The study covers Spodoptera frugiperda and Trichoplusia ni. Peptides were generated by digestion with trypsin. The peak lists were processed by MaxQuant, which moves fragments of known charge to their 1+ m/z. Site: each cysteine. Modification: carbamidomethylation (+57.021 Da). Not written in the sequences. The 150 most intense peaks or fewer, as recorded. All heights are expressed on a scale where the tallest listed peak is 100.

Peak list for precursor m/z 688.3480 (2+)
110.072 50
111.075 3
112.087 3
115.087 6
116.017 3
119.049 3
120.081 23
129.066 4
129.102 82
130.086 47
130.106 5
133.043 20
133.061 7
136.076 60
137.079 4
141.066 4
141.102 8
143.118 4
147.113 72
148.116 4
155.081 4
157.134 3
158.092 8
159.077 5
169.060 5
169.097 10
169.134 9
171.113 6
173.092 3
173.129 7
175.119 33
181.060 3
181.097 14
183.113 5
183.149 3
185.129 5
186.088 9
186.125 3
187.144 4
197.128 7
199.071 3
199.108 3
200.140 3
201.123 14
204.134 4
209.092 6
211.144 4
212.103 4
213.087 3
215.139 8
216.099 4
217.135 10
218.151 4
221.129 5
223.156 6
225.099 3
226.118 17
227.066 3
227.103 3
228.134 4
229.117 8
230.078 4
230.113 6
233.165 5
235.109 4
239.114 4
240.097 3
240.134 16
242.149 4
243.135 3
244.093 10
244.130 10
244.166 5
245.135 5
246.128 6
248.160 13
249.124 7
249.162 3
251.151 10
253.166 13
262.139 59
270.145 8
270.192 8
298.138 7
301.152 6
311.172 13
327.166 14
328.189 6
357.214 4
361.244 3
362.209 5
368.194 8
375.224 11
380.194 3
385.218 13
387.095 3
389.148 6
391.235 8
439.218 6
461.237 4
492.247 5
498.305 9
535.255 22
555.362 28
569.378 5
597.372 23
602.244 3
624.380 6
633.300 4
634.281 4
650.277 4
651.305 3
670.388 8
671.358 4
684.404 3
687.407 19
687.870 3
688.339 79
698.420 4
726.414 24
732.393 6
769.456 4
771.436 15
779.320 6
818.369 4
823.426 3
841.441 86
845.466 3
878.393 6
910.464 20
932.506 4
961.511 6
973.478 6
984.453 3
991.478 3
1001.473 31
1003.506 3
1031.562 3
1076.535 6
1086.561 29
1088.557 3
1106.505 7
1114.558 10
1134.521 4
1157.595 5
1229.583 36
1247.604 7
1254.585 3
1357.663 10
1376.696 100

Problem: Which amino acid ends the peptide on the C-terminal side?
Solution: Lysine, written K.

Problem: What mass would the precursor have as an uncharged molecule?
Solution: 1374.681 Da, the result of (m/z minus 1.00728) times 2.

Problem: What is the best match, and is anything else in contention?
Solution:
- LRDIVEDCLDK	0.99

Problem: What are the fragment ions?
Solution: 112.09: imm R-NH3; 129.10: y1-H2O; 130.09: y1-NH3; 130.11: y1-H2O isotope; 133.04: imm C(cam); 147.11: y1; 148.12: y1 isotope; 244.13: y2-H2O; 253.17: b2-NH3; 262.14: y2; 270.19: b2; 328.19: internal DIV; 357.21: y3-H2O; 368.19: b3-NH3; 375.22: y3; 385.22: b3; 389.15: internal DCL; 498.31: b4; 535.26: y4; 569.38: a5; 597.37: b5; 650.28: y5; 698.42: a6; 726.41: b6; 779.32: y6; 823.43: b7-H2O; 841.44: b7; 878.39: y7; 973.48: a8; 984.45: b8-NH3; 991.48: y8; 1001.47: b8; 1086.56: a9; 1106.51: y9; 1114.56: b9; 1229.58: b10